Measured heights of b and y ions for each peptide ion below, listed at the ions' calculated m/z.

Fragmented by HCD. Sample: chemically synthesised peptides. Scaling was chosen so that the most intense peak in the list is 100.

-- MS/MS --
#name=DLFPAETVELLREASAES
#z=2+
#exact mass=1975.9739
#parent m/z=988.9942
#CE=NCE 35
m/z|Relative intensity [%]|ion
106.050|4|y1+
229.118|100|b2+
235.092|14|y2+
306.130|5|y3+
376.187|20|b3+
393.162|6|y4+
464.199|2|y5+
473.239|6|b4+
544.277|3|b5+
593.241|2|y6+
673.319|4|b6+
749.342|40|y7+
757.398|5|b13++
774.367|3|b7+
792.917|9|b14++
801.404|14|y15++
862.427|24|y8+
874.939|6|y16++
975.511|19|y9+
1104.553|35|y10+
1203.622|16|y11+
1304.669|20|y12+
1384.747|2|b12+
1433.712|5|y13+
1504.749|3|y14+
1601.802|4|y15+

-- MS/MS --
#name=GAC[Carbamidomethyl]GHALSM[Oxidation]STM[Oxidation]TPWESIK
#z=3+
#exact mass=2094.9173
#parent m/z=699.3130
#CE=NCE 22
m/z|Relative intensity [%]|ion
147.113|12|y1+
347.229|12|y3+
380.205|21|y6++
430.729|17|y7++
451.186|21|b9++
494.702|17|b10++
504.247|12|y8++
545.226|21|b11++
554.771|17|y9++
618.744|21|b12++
662.351|4|y5+
667.298|25|b7+
669.268|38|b13++
671.805|4|y11++
715.321|12|y12++
754.330|12|b8+
759.404|100|y6+
860.451|62|y7+
875.355|8|b16++
901.365|33|b9+
984.437|17|y17++
988.398|12|b10+
1007.487|67|y8+
1089.445|12|b11+
1108.534|12|y9+
1195.566|17|y10+
1337.528|4|b13+

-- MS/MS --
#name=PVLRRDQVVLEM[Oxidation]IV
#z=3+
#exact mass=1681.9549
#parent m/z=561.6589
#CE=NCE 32
m/z|Relative intensity [%]|ion
118.086|10|y1+
231.170|8|y2+
369.224|3|b6++
482.788|3|b8++
532.322|17|b9++
588.864|38|b10++
653.385|99|b11++
726.903|100|b12++
737.442|8|b6+
783.445|12|b13++

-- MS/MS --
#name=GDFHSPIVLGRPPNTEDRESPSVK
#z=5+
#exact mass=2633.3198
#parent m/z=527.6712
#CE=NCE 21
m/z|Relative intensity [%]|ion
173.056|1|b2+
321.138|2|b6++
377.680|7|b7++
427.214|8|b8++
459.238|1|y8++
483.756|3|b9++
544.215|2|b5+
556.948|62|y15+++
594.643|100|y16+++
627.666|79|y17+++
641.268|2|b6+
665.360|1|y18+++
754.352|16|b7+
853.420|6|b8+

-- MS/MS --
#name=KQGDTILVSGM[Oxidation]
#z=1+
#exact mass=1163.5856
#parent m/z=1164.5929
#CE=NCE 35
m/z|Relative intensity [%]|ion
166.053|12|y1+
223.075|12|y2+
257.161|16|b2+
310.107|26|y3+
314.182|10|b3+
409.175|15|y4+
429.209|55|b4+
522.259|11|y5+
530.257|28|b5+
643.341|96|b6+
756.425|100|b7+
855.493|98|b8+
942.525|23|b9+
999.547|9|b10+

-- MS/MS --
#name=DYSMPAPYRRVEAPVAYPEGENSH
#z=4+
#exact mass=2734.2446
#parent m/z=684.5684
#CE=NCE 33
m/z|Relative intensity [%]|ion
156.077|41|y1+
243.109|12|y2+
279.098|7|b2+
357.152|10|y3+
366.130|8|b3+
385.159|100|y7++
466.691|6|y8++
486.194|2|y4+
543.216|32|y5+
672.258|17|y6+
733.348|5|b12++
747.035|1|y20+++
768.867|6|b13++
769.311|39|y7+
817.393|1|b14++
819.725|2|y22+++
866.927|16|b15++
902.446|58|b16++
983.978|19|b17++

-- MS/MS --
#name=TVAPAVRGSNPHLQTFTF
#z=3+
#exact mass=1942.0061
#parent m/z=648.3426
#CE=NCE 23
m/z|Relative intensity [%]|ion
166.086|33|y1+
201.123|45|b2+
267.134|22|y2+
272.160|16|b3+
594.318|1|b12++
643.309|2|y5+
650.860|2|b13++
714.889|5|b14++
756.393|4|y6+
765.413|8|b15++
836.434|58|y15++
838.947|22|b16++
871.952|100|y16++
889.471|30|b17++
921.487|1|y17++
990.504|1|y8+

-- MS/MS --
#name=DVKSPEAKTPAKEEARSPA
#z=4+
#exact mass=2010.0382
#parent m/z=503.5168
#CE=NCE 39
m/z|Relative intensity [%]|ion
187.108|100|y2+
215.103|7|b2+
274.140|4|y3+
343.198|5|b3+
352.521|3|y10+++
430.230|21|b4+
444.233|12|y8++
478.756|2|b9++
479.751|7|y9++
501.278|29|y5+
527.282|12|b5+
527.942|15|b15+++
528.278|53|y10++
556.957|5|y16+++
562.801|2|b11++
578.801|21|y11++
599.655|4|y17+++
630.321|34|y6+
642.849|4|y12++
656.325|6|b6+
678.367|10|y13++
727.362|2|b7+
742.889|5|y14++
759.363|39|y7+
791.415|11|y15++
834.931|4|y16++
855.457|1|b8+
869.460|1|b16++
887.458|12|y8+
958.495|8|y9+
1055.548|16|y10+
1156.596|3|y11+

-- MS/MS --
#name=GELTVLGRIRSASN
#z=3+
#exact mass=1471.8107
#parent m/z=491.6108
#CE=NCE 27
m/z|Relative intensity [%]|ion
133.061|3|y1+
187.071|21|b2+
300.155|4|b3+
401.203|2|b4+
430.738|3|y8++
487.281|11|y9++
536.815|21|y10++
587.339|74|y11++
643.881|100|y12++
670.886|3|b13++

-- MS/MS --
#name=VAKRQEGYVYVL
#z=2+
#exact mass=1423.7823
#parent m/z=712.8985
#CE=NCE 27
m/z|Relative intensity [%]|ion
132.102|1|y1+
171.113|3|b2+
231.170|12|y2+
394.234|4|y3+
466.751|10|b8++
516.285|37|b9++
583.367|1|b5+
597.817|100|b10++
627.846|1|y10++
647.351|67|b11++
656.365|2|y5+
712.410|10|b6+
713.387|56|y6+
769.432|2|b7+
932.495|11|b8+
1031.563|27|b9+
1194.627|18|b10+
1293.695|1|b11+

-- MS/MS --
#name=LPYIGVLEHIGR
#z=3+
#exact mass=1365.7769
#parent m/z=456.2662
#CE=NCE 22
m/z|Relative intensity [%]|ion
211.144|19|b2+
232.140|8|y2+
241.645|8|y4++
345.224|8|y3+
362.709|8|y6++
374.207|12|b3+
440.754|58|y8++
482.283|12|y4+
497.296|50|y9++
511.787|4|b9++
578.827|100|y10++
611.326|8|y5+
627.354|96|y11++
643.381|4|b6+
724.410|12|y6+
880.500|12|y8+

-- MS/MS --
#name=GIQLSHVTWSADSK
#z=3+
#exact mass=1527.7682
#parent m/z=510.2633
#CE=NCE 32
m/z|Relative intensity [%]|ion
147.113|16|y1+
171.113|39|b2+
234.145|100|y2+
254.124|1|y5++
299.171|17|b3+
349.172|17|y3+
397.688|1|y7++
420.209|15|y4+
507.241|45|y5+
515.751|32|y9++
559.267|33|y10++
615.809|27|y11++
636.346|2|b6+
679.839|26|y12++
693.320|32|y6+
735.415|2|b7+
794.368|57|y7+
836.462|3|b8+
893.436|30|y8+
1030.495|9|y9+
1117.527|14|y10+

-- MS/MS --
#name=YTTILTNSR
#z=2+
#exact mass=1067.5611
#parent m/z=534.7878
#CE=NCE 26
m/z|Relative intensity [%]|ion
175.119|5|y1+
262.151|2|y2+
265.118|33|b2+
295.666|2|y5++
352.208|2|y6++
366.166|7|b3+
376.194|9|y3+
402.732|5|y7++
453.256|2|y8++
477.242|49|y4+
479.250|5|b4+
590.326|100|y5+
592.334|1|b5+
703.410|34|y6+
804.457|85|y7+
905.505|14|y8+